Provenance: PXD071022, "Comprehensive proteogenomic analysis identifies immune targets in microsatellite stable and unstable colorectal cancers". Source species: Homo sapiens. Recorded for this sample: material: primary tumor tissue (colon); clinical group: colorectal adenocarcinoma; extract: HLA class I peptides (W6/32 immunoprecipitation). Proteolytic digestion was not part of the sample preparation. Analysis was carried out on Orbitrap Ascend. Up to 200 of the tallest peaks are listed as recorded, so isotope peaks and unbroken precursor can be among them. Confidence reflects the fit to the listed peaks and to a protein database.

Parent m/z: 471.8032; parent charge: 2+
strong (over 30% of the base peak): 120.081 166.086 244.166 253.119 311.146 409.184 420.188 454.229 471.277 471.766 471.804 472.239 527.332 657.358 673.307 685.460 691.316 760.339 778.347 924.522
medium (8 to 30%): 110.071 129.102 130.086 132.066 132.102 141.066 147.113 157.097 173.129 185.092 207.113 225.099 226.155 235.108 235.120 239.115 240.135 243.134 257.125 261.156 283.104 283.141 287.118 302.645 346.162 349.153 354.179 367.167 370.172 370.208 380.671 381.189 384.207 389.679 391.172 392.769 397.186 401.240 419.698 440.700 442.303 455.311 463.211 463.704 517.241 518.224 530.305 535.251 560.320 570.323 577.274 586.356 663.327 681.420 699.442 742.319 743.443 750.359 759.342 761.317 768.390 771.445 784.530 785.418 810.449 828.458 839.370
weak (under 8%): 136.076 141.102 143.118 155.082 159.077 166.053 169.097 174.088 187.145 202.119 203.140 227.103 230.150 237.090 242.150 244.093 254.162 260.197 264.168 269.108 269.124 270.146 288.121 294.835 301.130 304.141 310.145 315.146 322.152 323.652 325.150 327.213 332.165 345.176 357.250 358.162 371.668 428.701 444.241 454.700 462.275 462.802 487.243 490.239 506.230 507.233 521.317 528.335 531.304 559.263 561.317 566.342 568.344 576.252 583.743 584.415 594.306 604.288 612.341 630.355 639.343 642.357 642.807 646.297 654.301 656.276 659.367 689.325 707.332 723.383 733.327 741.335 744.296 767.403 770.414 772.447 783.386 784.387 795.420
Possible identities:
1. GTVTKVIPK | 90%
Formula: C43H79N11O12; Calculated mass: 941.5910 Da; Explained intensity: 13%; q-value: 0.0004; Species: Homo sapiens; Neutral mass: 941.592 Da; Order not fixed by the main ion series: G1-T2, K5-V6
Peak assignments: 129.102 is y1-H2O, 130.086 is y1-NH3, 141.066 is b2-H2O, 147.113 is y1, 159.077 is b2, 226.155 is y2-H2O, 230.150 is a3, 240.135 is b3-H2O, 244.166 is y2, 357.250 is y3, 392.769 is y7++, 462.802 is prec-H2O++, 471.804 is prec++, 568.344 is b6-H2O, 584.415 is y5, 586.356 is b6, 685.460 is y6, 699.442 is b7, 784.530 is y7
Likely also present: SPSHPANSF (2+), giving 166.086 is y1, 185.092 is b2, 253.119 is y2, 409.184 is b4, 535.251 is y5, 577.274 is b6, 691.316 is b7, 759.342 is y7, 778.347 is b8